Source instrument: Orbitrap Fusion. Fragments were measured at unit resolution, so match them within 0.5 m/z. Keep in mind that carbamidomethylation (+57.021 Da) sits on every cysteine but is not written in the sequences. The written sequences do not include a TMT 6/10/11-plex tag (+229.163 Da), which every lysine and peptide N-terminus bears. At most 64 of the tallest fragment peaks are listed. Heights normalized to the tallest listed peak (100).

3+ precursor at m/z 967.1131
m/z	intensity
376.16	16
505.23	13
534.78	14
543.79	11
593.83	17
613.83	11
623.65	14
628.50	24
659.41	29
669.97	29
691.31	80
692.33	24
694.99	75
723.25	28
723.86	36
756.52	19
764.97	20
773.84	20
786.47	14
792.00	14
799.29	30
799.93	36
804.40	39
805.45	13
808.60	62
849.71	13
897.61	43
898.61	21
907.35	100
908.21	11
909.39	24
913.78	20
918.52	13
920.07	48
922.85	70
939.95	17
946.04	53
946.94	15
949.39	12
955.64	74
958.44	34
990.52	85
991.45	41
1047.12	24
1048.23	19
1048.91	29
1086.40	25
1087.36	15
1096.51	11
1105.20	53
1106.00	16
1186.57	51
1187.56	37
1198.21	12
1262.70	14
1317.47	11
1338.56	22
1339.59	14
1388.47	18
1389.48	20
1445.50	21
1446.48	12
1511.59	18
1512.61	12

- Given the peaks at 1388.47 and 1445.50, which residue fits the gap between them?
  For a gap of 57.03, the match is glycine (G), with residue mass 57.02.

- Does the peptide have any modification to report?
  Yes. The peptide carries the following: oxidation on M2 and phosphorylation on S13.

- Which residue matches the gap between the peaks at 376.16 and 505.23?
  Gap: 129.07 | Match: glutamate (E) | Residue mass: 129.04

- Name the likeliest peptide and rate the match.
  1. EM[Oxidation]EHNTVCAAGTS[Phospho]PVGEIGEEK (fairly high)

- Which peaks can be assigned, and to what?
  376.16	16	y1+
505.23	13	y2+
534.78	14	?
543.79	11	b7++
593.83	17	y9++
613.83	11	?
623.65	14	?
628.50	24	y10-H3PO4++
659.41	29	b9++
669.97	29	?
691.31	80	y4+
692.33	24	y4+ isotope
694.99	75	b10++
723.25	28	b11++
723.86	36	?
756.52	19	y12++
764.97	20	b12-H2O++
773.84	20	b12++
786.47	14	y5-H2O+
792.00	14	y13++
799.29	30	?
799.93	36	?
804.40	39	y5+
805.45	13	y5+ isotope
808.60	62	b13-H3PO4++
849.71	13	?
897.61	43	?
898.61	21	?
907.35	100	y15++
908.21	11	?
909.39	24	?
913.78	20	?
918.52	13	?
920.07	48	?
922.85	70	?
939.95	17	?
946.04	53	?
946.94	15	?
949.39	12	?
955.64	74	b15++
958.44	34	y17-H3PO4++
990.52	85	y7+
991.45	41	y7+ isotope
1047.12	24	?
1048.23	19	?
1048.91	29	b17++
1086.40	25	b7+
1087.36	15	b7+ isotope
1096.51	11	?
1105.20	53	b18++
1106.00	16	?
1186.57	51	y9+
1187.56	37	y9+ isotope
1198.21	12	b20++
1262.70	14	b21++
1317.47	11	b9+
1338.56	22	?
1339.59	14	?
1388.47	18	b10+
1389.48	20	b10+ isotope
1445.50	21	b11+
1446.48	12	b11+ isotope
1511.59	18	y12+
1512.61	12	y12+ isotope

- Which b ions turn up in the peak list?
  b7, b9, b10, b11, b12, b15, b17, b18, b20 and b21.